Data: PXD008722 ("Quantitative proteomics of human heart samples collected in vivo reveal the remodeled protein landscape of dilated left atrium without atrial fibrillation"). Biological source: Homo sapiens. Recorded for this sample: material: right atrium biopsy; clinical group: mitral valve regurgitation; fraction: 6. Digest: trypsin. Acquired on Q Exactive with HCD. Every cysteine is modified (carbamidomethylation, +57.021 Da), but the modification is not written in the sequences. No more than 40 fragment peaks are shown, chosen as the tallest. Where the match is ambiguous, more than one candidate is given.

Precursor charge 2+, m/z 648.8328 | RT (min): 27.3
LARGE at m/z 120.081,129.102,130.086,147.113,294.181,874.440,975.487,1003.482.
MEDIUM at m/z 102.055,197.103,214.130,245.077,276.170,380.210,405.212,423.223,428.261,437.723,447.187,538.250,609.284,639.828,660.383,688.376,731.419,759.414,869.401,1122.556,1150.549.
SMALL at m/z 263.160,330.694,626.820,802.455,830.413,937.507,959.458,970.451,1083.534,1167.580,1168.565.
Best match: GRLTPYADEFK
Estimated probability: 0.99
Theoretical neutral mass: 1295.6510 Da
Precursor error: +0.0 ppm
Intensity explained: 96%
Bond coverage: 9 of 10
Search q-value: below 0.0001
Precursor neutral mass: 1295.651 Da
Labelled peaks:
102.055	Imm-E
120.081	Imm-F
129.102	y1-18
130.086	y1-17
147.113	y1
197.103	b2-17
214.130	b2
245.077	internal DE
263.160	b5(2+)
276.170	y2-18
294.181	y2
380.210	b7(2+)
405.212	y3-18
423.223	y3
428.261	b4
437.723	b8(2+)
447.187	internal PYAD
538.250	y4
609.284	y5
639.828	p-18(2+)
660.383	a6
688.376	b6
731.419	a7
759.414	b7
869.401	y7
874.440	b8
970.451	y8
975.487	a9
1003.482	b9
1083.534	y9
1122.556	a10
1150.549	b10